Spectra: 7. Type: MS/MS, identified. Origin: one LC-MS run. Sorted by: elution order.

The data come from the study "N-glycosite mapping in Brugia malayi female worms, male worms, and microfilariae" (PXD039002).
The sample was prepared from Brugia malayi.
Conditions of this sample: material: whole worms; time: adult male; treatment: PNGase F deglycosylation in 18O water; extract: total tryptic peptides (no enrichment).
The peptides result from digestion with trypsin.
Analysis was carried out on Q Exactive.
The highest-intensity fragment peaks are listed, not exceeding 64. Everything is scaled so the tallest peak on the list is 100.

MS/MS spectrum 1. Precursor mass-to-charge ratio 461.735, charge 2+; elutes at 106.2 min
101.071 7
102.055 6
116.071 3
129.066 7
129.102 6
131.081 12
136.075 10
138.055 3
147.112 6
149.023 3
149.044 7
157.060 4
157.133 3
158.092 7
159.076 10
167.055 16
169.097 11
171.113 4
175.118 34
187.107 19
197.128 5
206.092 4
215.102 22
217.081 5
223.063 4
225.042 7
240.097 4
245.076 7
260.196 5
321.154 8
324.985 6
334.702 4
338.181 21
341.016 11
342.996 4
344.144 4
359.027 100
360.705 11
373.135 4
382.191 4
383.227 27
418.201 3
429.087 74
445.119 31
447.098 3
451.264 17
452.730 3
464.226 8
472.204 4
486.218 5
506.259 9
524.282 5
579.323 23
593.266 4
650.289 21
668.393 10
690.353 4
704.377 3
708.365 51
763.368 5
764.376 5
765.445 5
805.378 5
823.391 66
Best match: VDEQLYR, probability 99%
Modified residues: none
Formula: C40H63N11O14
Theoretical neutral mass: 921.4556 Da
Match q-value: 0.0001
Peak labels:
imm. Q	101.071
imm. E	102.055
imm. Y	136.075
y1-NH3	158.092
y1	175.118
a2	187.107
b2	215.102
y2-NH3	321.154
y2	338.181
b3	344.144
internal DEQ	373.135
y3	451.264
prec-H2O++	452.730
b4	472.204
internal DEQL	486.218
y4	579.323
y5-H2O	690.353
y5	708.365
y6-H2O	805.378
y6	823.391

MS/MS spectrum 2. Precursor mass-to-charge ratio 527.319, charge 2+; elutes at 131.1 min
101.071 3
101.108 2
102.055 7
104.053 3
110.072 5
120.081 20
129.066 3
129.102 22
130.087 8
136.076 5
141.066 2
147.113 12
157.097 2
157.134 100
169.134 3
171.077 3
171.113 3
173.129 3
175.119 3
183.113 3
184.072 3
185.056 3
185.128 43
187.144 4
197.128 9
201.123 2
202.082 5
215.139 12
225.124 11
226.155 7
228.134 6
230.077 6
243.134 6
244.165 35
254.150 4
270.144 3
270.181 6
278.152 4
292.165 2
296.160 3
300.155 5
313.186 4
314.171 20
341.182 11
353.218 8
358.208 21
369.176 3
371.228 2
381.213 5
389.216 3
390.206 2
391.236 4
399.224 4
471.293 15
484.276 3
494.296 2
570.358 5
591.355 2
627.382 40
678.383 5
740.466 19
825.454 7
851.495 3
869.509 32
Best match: AIELGVINPK, probability 99%
Modified residues: none
Formula: C48H84N12O14
Theoretical neutral mass: 1052.6230 Da
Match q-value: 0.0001
Peak labels:
imm. K	101.108
imm. E	102.055
y1-H2O	129.102
y1-NH3	130.087
y1	147.113
internal GV	157.097
a2	157.134
internal LG	171.113
b2	185.128
internal IE-CO	215.139
internal IE-H2O	225.124
y2-H2O	226.155
internal IN	228.134
internal IE	243.134
y2	244.165
internal LGV	270.181
b3-H2O	296.160
internal ELG	300.155
b3	314.171
y3-NH3	341.182
y3	358.208
internal ELGV	399.224
y4	471.293
b5	484.276
y5	570.358
y6	627.382
y7	740.466
y8-H2O	851.495
y8	869.509

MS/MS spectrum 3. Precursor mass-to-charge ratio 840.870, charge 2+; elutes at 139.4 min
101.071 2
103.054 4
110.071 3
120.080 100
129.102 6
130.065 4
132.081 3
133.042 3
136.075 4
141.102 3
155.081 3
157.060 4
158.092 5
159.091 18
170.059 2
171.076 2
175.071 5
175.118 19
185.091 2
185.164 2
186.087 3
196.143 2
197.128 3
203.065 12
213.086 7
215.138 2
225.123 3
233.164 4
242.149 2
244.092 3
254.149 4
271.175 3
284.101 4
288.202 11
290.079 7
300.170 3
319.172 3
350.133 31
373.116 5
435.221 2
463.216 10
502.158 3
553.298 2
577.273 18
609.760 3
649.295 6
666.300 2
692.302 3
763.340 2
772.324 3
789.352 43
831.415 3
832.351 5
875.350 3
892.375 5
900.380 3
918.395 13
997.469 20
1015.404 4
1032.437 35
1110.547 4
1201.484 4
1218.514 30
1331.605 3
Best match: SDFLWNEPDC(cam)ELR, probability 99%
Modified residues: carbamidomethylation on C10
Formula: C73H105N19O25S
Theoretical neutral mass: 1679.7250 Da
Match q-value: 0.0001
Peak labels:
imm. F	120.080
imm. C(cam)	133.042
y1-NH3	158.092
imm. W	159.091
a2	175.071
y1	175.118
internal PD-CO	185.091
b2	203.065
internal PD	213.086
internal NE	244.092
y2-NH3	271.175
y2	288.202
internal C(cam)E	290.079
internal LW	300.170
b3	350.133
internal PDC(cam)	373.116
a4	435.221
b4	463.216
internal EPDC(cam)	502.158
y4	577.273
y9++	609.760
b5	649.295
y10++	666.300
y5	692.302
b6	763.340
y6-NH3	772.324
y6	789.352
prec-NH3++	832.351
b7-NH3	875.350
b7	892.375
y7-H2O	900.380
y7	918.395
y8-NH3	1015.404
y8	1032.437
y9-NH3	1201.484
y9	1218.514
y10	1331.605

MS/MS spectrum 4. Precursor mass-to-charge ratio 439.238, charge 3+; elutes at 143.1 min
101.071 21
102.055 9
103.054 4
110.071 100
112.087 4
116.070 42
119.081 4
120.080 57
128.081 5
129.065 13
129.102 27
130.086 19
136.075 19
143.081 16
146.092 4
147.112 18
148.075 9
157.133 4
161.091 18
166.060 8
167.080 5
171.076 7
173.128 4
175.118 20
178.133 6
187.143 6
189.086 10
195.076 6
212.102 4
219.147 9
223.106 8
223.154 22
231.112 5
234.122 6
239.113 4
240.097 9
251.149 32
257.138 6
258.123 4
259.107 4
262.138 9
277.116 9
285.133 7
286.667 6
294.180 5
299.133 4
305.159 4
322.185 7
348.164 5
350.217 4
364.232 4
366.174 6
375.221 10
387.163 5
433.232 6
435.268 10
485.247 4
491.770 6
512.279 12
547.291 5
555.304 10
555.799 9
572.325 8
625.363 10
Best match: STQQFVIHLDK, probability 99%
Modified residues: none
Formula: C59H94N16O18
Theoretical neutral mass: 1314.6932 Da
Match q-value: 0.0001
Peak labels:
imm. Q	101.071
imm. H	110.071
imm. F	120.080
y1-H2O	129.102
y1-NH3	130.086
y1	147.112
a2	161.091
b2-H2O	171.076
b2	189.086
internal IH-CO	223.154
internal IH	251.149
y2	262.138
b3-H2O	299.133
internal VIH	350.217
internal IHL	364.232
internal HLD	366.174
y3	375.221
prec-H2O+++	433.232
y8-NH3++	491.770
y4	512.279
y9-H2O++	555.304
y9-NH3++	555.799
y5	625.363

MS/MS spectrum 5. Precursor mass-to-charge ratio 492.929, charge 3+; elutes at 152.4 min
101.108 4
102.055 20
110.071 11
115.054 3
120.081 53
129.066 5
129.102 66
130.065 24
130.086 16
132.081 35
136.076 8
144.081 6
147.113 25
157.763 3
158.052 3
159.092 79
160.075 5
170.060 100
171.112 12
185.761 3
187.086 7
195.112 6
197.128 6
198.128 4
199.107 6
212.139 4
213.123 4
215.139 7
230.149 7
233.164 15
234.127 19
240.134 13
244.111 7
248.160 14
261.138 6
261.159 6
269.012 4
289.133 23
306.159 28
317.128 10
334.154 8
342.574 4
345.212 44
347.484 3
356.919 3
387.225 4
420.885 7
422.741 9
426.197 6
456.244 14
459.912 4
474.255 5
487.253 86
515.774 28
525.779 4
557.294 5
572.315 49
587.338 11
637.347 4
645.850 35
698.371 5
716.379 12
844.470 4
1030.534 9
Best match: WFLGEKEIEPTK, probability 99%
Modified residues: none
Formula: C70H105N15O20
Theoretical neutral mass: 1475.7660 Da
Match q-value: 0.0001
Peak labels:
imm. K	101.108
imm. E	102.055
imm. F	120.081
y1-H2O	129.102
y1-NH3	130.086
y1	147.113
imm. W	159.092
internal LG	171.112
internal PT	199.107
y2-H2O	230.149
internal FL-CO	233.164
y2	248.160
internal FL	261.159
a2	306.159
b2	334.154
y3	345.212
y7++	422.741
y4-H2O	456.244
y4	474.255
prec-NH3+++	487.253
y9++	515.774
y10++	572.315
y5	587.338
y11++	645.850
y6-H2O	698.371
y6	716.379
y7	844.470
y9	1030.534

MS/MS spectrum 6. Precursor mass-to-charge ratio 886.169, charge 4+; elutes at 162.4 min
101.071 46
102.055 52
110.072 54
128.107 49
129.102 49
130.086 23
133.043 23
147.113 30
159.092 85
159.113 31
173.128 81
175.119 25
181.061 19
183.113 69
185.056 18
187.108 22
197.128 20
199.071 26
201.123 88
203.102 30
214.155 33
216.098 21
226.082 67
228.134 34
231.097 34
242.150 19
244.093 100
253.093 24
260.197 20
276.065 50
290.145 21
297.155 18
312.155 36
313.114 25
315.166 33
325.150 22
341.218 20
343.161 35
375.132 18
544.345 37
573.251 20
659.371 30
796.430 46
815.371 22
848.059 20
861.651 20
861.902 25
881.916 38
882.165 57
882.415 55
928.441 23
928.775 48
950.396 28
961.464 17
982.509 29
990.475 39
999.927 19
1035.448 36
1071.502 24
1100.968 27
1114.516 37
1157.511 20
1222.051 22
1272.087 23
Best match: VTENESVQLVC(cam)DLNDKDADVEWWHDGVQIK, probability 90%
Modified residues: carbamidomethylation on C11
Formula: C153H233N41O54S
Theoretical neutral mass: 3540.6467 Da
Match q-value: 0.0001
Peak labels:
imm. Q	101.071
imm. E	102.055
imm. H	110.072
y1-H2O	129.102
y1-NH3	130.086
imm. C(cam)	133.043
y1	147.113
imm. W	159.092
a2	173.128
b2-H2O	183.113
b2	201.123
y2	260.197
internal SVQ-H2O	297.155
b3-H2O	312.155
internal SVQ	315.166
internal VQL	341.218
internal DLN	343.161
internal VC(cam)D	375.132
y5	544.345
b5	573.251
y6	659.371
y7	796.430
y21+++	848.059
prec-NH3++++	881.916
prec-NH3++++ isotope	882.165
prec-NH3++++ 2nd isotope	882.415
y23+++	928.441
y23+++ isotope	928.775
y24+++	961.464
y8	982.509
y25+++	990.475
y27+++	1071.502
y28+++	1114.516
y20++	1222.051

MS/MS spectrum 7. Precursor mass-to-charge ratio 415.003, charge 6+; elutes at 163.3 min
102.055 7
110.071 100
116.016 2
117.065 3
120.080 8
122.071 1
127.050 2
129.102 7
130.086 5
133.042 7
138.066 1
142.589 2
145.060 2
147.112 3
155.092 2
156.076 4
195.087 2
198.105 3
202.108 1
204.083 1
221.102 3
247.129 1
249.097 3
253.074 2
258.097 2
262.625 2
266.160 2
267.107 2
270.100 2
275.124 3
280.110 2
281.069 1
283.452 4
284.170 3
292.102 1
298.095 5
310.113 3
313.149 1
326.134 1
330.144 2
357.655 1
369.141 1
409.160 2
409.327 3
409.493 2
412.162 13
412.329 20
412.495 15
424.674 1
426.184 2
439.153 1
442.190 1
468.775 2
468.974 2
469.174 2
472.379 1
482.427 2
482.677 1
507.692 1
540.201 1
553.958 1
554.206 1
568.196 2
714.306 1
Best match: KGSGEHC(cam)HC(cam)FC(cam)HHHGDEEHK, probability 90%
Modified residues: carbamidomethylation on C7, carbamidomethylation on C9 and carbamidomethylation on C11
Formula: C100H141N37O33S3
Theoretical neutral mass: 2483.9655 Da
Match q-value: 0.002
Peak labels:
imm. E	102.055
imm. H	110.071
internal GS-CO	117.065
imm. F	120.080
internal GS-H2O	127.050
y1-H2O	129.102
y1-NH3	130.086
imm. C(cam)	133.042
y2++	142.589
internal GS	145.060
y1	147.112
internal HG	195.087
y3-H2O++	198.105
internal HH-CO	247.129
internal EH-H2O	249.097
y4-H2O++	262.625
y2-H2O	266.160
internal EH	267.107
internal HC(cam)-CO	270.100
internal HH	275.124
y2	284.170
internal HC(cam)	298.095
internal HGD	310.113
b4-NH3	313.149
y8+++	330.144
y6++	357.655
prec-NH3^6	412.162
prec-NH3^6 isotope	412.329
prec-NH3^6 2nd isotope	412.495
y7++	426.184
internal HGDE	439.153
b5-NH3	442.190
y6	714.306